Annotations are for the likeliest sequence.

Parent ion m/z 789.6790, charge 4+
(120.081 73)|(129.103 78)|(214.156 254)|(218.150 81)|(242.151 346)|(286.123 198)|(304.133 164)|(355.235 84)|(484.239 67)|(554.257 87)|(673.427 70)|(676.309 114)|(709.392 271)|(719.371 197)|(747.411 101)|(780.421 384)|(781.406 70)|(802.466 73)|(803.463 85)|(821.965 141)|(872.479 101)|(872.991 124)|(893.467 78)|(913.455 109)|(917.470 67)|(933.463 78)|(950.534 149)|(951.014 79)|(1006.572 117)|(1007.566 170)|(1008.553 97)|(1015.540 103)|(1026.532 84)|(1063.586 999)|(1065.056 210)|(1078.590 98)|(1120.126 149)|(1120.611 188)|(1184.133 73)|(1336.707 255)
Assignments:
719.371  y6
913.455  y8
1026.532  y9
821.965  y15²⁺
872.479  y16²⁺
950.534  y18²⁺
1063.586  y20²⁺
709.392  y20³⁺
1120.126  y21²⁺
1184.133  y22²⁺
304.133  b3
676.309  b7
917.470  b9
129.103  y1-H2O
286.123  b3-H2O
214.156  LQ-CO internal
242.151  LQ internal
355.235  LLQ internal
484.239  PEGVT internal
120.081  immonium F
Suggested sequence: MTAMAGLLQLPEGVTPHALVVLGHPAQEFK
Confidence: good, 90%
Modifications: none | Monoisotopic mass: 3154.6671 Da | Matched intensity: 59% | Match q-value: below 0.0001 | Observed mass: 3154.687 Da | Residues the ladder does not order: M1-A3, M4-L7, P11-E12, G13-V14, P16-V21, G23-H24, P25-K30

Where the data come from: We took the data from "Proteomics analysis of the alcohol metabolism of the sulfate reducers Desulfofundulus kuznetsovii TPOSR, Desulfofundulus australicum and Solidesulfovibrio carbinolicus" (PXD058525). Experimental condition: material: cells; genotype: wild type; treatment: electron donor: methanol; dose: 20 mM; medium: sulfate basal medium with cobalt and vitamin B12; time: mid-exponential phase. The sample was digested using trypsin. The spectra come from Orbitrap Exploris 480, and fragmentation was by HCD.